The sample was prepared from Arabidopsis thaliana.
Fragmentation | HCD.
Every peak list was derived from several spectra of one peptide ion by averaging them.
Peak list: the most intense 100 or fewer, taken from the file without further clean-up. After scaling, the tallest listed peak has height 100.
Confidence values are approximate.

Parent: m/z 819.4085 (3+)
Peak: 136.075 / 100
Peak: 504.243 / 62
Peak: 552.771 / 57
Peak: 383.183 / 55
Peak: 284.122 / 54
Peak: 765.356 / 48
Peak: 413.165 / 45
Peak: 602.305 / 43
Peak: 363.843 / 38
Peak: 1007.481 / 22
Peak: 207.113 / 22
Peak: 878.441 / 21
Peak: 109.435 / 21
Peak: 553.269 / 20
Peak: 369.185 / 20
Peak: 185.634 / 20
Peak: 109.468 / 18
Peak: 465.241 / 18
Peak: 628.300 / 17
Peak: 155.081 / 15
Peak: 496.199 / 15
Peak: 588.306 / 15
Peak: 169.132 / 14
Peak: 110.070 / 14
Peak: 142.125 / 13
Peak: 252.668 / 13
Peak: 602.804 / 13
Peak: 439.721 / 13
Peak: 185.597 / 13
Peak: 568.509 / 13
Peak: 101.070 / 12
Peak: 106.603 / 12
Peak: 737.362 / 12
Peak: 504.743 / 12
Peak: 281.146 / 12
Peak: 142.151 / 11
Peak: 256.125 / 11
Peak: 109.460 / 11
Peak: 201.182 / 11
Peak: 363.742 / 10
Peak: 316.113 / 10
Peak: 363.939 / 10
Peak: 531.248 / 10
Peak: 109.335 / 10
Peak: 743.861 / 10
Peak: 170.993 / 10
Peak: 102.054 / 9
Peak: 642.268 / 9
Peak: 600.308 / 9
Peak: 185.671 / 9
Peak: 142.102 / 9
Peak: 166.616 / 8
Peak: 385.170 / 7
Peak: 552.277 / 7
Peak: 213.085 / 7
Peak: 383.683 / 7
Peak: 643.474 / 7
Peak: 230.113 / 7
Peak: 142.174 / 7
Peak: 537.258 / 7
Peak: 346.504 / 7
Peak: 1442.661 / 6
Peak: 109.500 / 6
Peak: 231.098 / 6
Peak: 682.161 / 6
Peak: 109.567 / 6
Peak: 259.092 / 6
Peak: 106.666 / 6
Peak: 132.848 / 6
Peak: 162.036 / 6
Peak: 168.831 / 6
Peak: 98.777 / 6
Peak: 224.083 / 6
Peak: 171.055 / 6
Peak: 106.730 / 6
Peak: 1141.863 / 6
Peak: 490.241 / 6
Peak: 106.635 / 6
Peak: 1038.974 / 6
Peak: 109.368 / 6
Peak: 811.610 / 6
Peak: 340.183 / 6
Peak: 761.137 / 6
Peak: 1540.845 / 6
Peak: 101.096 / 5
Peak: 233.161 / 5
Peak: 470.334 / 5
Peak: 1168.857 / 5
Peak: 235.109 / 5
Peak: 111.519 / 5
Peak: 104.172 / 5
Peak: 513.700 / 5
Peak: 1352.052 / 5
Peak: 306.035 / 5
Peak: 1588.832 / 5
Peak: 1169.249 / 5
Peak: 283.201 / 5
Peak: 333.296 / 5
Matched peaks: 281.146 (y2 +YV); 465.241 (b1 +(itraq8)-C(cam)); 628.300 (b2 +Y); 765.356 (b3 +H); 383.183 (b3^2); 878.441 (b4 +I); 439.721 (b4^2); 1007.481 (b5 +E); 504.243 (b5^2); 552.771 (b6^2 +P); 602.305 (b7^2 +V); 743.861 (b10^2 +PGE); 600.308 (a2); 737.362 (a3); 284.122 (int PGE); 316.113 (int GEE); 340.183 (int IEP); 413.165 (int PGEE); 642.268 (int PGEETQ); 101.070 (imm. Q); 102.054 (imm. E); 110.070 (imm. H); 136.075 (imm. Y); 383.683 (b3^2+i); 504.743 (b5^2+i); 553.269 (b6^2+i); 602.804 (b7^2+i)
Proposed peptide: (itraq8)-C(cam)YHIEPVPGEETQFIAYV
P(correct): 99%
Not ruled out: none in contention
Modifications: an iTRAQ 8-plex tag on the N-terminus and carbamidomethylation on C1
Molecular formula: C106[13C]7H166N25[15N]O33S
Calculated mass: 2455.2037 Da
Explained intensity: 53%
Backbone bonds with an ion: 9 of 17
Source protein: Ribulose bisphosphate carboxylase large chain (rbcL, O03042)
Organism: Arabidopsis thaliana
Residues the ladder does not order: P8-E10, E11-A16, Y17-V18